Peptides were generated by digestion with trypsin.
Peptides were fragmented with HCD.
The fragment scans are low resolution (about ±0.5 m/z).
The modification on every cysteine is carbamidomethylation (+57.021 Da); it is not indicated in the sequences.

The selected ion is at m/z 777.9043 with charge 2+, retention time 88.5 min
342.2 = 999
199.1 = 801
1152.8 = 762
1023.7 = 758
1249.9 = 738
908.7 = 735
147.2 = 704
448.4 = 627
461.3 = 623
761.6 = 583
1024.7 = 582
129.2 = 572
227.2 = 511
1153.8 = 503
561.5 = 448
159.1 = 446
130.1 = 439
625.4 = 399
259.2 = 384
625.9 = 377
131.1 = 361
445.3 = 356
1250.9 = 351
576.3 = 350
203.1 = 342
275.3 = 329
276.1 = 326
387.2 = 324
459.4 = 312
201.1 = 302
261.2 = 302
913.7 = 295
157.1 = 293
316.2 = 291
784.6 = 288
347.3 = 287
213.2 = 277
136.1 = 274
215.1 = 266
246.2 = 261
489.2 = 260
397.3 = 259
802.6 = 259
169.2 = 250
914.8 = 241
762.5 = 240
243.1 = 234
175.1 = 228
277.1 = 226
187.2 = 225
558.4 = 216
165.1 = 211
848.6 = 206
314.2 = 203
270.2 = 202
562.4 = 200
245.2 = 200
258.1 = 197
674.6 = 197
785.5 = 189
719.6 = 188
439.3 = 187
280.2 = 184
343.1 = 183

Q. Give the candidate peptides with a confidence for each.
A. SAFPEDFSILTTVK - 0.99

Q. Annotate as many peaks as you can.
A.
y1-H2O 129.2
y1 147.2
b2 159.1
y2 246.2
y3 347.3
y4 448.4
y5 561.5
y5 iso1 562.4
y11++ 625.4
y6 674.6
y7 761.6
y7 iso1 762.5
y8 908.7
y9 1023.7
y9 iso1 1024.7
y10 1152.8
y10 iso1 1153.8
y11 1249.9
y11 iso1 1250.9

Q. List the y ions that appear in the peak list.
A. y1, y2, y3, y4, y5, y6, y7, y8, y9, y10 and y11.

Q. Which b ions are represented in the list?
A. b2.

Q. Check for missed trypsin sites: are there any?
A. Zero.

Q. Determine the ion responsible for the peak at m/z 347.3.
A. That peak, m/z 347.3, is y3: the last 3 residues (TVK), charge 1+.